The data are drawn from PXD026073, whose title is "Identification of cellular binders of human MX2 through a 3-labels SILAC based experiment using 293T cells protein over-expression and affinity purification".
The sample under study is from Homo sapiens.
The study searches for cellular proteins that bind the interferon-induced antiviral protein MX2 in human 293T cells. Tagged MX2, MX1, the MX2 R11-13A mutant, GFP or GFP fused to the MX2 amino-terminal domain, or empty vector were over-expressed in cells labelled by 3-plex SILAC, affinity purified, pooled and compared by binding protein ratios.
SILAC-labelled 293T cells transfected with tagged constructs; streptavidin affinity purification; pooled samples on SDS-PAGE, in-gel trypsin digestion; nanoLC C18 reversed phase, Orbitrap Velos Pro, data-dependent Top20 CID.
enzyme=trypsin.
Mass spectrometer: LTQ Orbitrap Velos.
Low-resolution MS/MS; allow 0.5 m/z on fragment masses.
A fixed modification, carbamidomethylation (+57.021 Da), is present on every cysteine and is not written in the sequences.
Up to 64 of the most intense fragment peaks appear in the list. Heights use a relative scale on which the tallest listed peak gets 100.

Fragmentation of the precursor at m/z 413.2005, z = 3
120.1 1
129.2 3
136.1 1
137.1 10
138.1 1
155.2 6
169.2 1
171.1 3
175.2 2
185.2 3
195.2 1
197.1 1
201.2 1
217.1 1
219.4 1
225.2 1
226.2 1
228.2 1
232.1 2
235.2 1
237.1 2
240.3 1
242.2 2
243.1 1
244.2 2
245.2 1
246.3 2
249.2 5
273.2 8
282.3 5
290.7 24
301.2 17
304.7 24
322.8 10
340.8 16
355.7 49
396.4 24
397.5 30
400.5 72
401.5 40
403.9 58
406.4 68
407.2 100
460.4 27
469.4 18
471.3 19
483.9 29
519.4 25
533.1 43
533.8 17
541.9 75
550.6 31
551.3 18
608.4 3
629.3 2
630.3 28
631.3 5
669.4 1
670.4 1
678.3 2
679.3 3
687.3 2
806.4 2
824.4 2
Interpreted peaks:
155.2 → y1
630.3 → y5
469.4 → y8^2
550.6 → y9^2
301.2 → b2
471.3 → b4
608.4 → b5
304.7 → b5^2
137.1 → y1-H2O
460.4 → y8-H2O^2
483.9 → b8-H2O^2
273.2 → a2
403.9 → b7-H2O^2 or y7-H2O^2
541.9 → y9-H2O^2 or b9^2
407.2 → prec-H2O^3
631.3 → y5 iso1
Top hit: HYLGHTDCVK(+8.01)
Confidence: 0.98
Modified residues: a heavy SILAC label on K10 | Molecular formula: C47[13C]6H80N14[15N]2O16S | Calculated monoisotopic mass: 1236.5801 Da | Mass error: -0.3 ppm | Intensity explained: 48% | Bond coverage: 5 of 9 | Species: Homo sapiens | Order taken from the database: L3-G4, T6-V9